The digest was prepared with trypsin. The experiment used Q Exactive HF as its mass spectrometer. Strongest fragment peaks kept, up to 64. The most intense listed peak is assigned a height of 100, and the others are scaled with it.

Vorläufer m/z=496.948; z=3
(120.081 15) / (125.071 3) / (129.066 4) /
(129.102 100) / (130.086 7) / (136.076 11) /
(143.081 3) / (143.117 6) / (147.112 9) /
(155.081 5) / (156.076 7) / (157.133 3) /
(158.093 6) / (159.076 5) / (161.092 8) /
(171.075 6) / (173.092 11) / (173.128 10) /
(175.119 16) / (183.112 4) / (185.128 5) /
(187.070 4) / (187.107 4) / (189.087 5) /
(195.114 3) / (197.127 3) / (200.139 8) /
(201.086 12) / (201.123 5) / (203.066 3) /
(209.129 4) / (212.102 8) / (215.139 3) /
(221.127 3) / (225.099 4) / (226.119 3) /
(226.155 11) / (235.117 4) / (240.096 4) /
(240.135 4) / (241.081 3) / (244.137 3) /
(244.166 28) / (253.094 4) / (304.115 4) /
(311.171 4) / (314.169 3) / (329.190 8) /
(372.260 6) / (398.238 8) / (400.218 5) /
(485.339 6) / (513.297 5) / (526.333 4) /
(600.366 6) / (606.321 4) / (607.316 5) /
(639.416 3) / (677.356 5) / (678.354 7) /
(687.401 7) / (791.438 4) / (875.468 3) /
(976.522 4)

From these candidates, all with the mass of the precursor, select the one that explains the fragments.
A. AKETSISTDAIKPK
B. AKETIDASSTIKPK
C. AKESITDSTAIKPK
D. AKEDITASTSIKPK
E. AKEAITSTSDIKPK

Answer: E
Matched fragment ions of the b and y series: 5 for A, 5 for B, 5 for C, 5 for D and 11 for E.

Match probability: 99%
Labelled peaks: 129.102 = y1-H2O, 130.086 = y1-NH3, 147.112 = y1, 183.112 = b2-NH3, 200.139 = b2, 226.155 = y2-H2O, 244.166 = y2, 304.115 = int TSD, 311.171 = b3-H2O, 314.169 = int EAI, 372.260 = y3, 400.218 = b4, 485.339 = y4, 513.297 = b5, 600.366 = y5, 687.401 = y6, 875.468 = y8, 976.522 = y9